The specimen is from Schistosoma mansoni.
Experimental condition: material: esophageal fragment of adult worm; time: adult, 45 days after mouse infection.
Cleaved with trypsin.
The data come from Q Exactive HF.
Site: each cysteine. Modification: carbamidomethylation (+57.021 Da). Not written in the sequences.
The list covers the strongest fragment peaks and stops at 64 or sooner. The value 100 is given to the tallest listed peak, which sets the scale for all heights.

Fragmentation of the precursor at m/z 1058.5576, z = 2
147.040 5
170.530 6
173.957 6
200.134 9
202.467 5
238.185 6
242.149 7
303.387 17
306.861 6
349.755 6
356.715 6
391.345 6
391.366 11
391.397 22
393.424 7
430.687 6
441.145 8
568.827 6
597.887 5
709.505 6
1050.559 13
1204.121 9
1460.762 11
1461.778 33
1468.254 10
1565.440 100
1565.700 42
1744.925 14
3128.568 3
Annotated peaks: [(1050.559, "y_9"), (1460.762, "y_13"), (242.149, "b_3")]
Possible sequences:
* AGLMPVSPEAIELLSNYGVR [weak]
Measured neutral mass: 2115.101 Da